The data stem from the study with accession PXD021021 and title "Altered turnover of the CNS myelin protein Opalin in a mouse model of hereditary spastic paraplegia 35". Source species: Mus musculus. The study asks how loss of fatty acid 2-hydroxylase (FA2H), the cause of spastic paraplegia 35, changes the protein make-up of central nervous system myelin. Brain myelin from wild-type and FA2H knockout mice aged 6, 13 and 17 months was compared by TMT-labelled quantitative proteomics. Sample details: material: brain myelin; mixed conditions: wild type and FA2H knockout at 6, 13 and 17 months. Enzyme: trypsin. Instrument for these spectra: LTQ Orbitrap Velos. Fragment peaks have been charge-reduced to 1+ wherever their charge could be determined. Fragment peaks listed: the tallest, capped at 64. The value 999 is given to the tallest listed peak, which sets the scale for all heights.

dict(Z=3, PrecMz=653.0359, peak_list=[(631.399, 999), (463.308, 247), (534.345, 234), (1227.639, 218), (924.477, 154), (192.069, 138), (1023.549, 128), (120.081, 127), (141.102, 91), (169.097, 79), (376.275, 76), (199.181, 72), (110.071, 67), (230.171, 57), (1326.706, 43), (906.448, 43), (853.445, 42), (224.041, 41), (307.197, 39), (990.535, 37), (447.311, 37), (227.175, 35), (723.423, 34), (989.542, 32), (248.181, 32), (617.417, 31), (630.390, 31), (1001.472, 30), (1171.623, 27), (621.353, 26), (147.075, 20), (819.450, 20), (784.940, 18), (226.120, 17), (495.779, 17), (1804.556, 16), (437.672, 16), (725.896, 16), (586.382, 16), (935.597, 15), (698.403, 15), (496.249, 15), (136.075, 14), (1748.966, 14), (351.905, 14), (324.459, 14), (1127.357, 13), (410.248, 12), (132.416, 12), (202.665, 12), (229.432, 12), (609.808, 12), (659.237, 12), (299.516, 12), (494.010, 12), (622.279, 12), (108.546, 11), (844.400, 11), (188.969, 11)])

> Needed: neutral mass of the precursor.
1956.086 Da, calculated as (m/z − 1.00728) × 3.

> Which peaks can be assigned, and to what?
* 110.071 = immonium H
* 120.081 = immonium F
* 141.102 = int(PA-CO)
* 169.097 = int(PA)
* 199.181 = a2
* 227.175 = b2
* 230.171 = whole tag
* 307.197 = y4-H2O 2+
* 376.275 = y1
* 463.308 = y2
* 534.345 = y3
* 631.399 = y4
* 853.445 = b8
* 924.477 = b9
* 1023.549 = b10
* 1227.639 = b12
* 1326.706 = b13

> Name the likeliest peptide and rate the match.
ILSDVTHSAVFGVPASK(tmt)
Assignment confidence: 99%

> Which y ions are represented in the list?
y1, y2, y3 and y4.

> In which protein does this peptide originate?
AP2-associated protein kinase 1 (Aak1, Q3UHJ0), residues 633 to 649.